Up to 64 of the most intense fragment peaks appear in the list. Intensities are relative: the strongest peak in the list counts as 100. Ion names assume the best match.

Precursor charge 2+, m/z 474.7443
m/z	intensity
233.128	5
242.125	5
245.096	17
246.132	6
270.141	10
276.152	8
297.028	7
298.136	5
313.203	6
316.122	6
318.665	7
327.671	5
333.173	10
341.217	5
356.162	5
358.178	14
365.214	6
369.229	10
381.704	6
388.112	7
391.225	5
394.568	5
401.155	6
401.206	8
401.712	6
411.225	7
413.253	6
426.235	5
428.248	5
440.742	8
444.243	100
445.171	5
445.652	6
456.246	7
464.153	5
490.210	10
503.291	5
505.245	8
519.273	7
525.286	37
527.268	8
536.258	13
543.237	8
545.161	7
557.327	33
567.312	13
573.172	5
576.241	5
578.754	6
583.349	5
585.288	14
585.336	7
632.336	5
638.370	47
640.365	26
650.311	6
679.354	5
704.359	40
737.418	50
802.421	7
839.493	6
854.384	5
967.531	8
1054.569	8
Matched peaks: 444.243 y4 | 737.418 y7-CH4SO | 704.359 y6 | 557.327 y5 | 640.365 y6-CH4SO | 358.178 PM[Oxidation]I internal | 505.245 b4 | 401.206 y7^2+ | 276.152 y2 | 298.136 PAE internal | 426.235 y4-H2O
Interpretation: FPM[Oxidation]IPAEK
ID confidence: confident, 99%
Modifications: oxidation on M3
Calculated monoisotopic mass: 947.4786 Da
Precursor error: -4.8 ppm
Intensity explained: 40%
Bond coverage: 5 of 7
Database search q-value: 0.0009

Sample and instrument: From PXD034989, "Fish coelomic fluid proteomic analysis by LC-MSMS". Protease for the digest: trypsin. Instrument | timsTOF Pro.